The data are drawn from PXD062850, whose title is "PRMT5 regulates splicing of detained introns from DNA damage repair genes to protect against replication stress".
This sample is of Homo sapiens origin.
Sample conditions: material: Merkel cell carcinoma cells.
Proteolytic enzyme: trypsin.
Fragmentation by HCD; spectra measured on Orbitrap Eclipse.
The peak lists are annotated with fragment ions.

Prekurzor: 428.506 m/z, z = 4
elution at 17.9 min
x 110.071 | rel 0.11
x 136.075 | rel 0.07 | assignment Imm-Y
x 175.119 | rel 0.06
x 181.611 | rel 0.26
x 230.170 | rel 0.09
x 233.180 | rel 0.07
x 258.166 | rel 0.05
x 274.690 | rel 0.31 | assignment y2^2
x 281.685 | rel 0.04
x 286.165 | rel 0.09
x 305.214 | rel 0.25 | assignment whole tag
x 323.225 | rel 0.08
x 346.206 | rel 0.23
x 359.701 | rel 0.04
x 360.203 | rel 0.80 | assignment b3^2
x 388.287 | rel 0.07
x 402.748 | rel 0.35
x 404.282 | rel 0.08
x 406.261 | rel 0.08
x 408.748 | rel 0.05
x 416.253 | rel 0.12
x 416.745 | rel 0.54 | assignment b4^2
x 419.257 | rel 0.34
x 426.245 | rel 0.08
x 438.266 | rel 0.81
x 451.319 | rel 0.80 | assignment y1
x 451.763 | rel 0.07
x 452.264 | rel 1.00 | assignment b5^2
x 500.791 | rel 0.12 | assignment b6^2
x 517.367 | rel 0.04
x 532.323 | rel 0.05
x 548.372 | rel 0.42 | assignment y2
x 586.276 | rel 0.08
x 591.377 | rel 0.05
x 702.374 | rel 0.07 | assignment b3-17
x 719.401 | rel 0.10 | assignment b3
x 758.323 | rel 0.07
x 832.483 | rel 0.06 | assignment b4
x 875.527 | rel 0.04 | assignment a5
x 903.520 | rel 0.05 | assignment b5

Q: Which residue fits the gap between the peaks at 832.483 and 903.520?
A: The spacing of 71.037 matches alanine (A), whose residue mass is 71.037.

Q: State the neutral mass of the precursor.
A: 1709.995 Da [(m/z − 1.00728) × 4].

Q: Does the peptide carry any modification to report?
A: Affirmative: a TMTpro tag on the N-terminus and a TMTpro tag on K9.

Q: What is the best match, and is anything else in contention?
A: [TMTpro]-REELAPYPK[TMTpro]
Confidence: 99%

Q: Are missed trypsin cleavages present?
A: Yes; the enzyme missed 1, after R1.

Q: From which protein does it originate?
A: Polyglutamine-binding protein 1 (PQBP1, O60828), residues 181 to 189.